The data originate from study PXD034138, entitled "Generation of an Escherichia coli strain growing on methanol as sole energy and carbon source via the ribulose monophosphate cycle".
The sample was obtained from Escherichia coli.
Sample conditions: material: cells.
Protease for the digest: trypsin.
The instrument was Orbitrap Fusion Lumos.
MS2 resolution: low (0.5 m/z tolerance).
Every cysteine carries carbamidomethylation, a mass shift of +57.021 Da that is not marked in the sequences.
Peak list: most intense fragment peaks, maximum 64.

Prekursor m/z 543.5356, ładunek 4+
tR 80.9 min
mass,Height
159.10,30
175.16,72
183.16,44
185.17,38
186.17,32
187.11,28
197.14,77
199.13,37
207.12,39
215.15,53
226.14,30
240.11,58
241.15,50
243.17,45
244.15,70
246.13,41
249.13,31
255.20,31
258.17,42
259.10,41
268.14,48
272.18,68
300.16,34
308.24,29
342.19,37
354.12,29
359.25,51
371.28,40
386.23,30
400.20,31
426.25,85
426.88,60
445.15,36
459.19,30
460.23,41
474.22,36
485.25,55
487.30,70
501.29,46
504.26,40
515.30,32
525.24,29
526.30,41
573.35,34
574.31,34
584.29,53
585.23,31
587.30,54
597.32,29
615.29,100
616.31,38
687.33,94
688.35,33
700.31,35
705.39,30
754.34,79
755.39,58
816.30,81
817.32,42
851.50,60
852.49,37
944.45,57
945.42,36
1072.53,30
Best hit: TRTQQIEELQKEWTQPR
Chance of being right: 99%
Mods: none; Elemental formula: C93H151N29O31; Calculated mass: 2170.1131 Da; Explained intensity: 37%; Cleavages seen: 12 of 16; Protein match: Isocitrate lyase (aceA, P0A9G6); Residues: 3-19; Protein's organism: Escherichia coli
Peak assignments: 159.10 imm. W; 175.16 y_1; 244.15 b_4²⁺; 258.17 b_2; 272.18 y_2; 308.24 b_5²⁺; 359.25 b_3; 400.20 y_3; 459.19 a_4; 487.30 b_4; 501.29 y_4; 597.32 b_5-H2O; 615.29 b_5; 616.31 b_5+i; 687.33 y_5; 688.35 y_5+i; 816.30 y_6; 817.32 y_6+i; 944.45 y_7; 945.42 y_7+i; 1072.53 y_8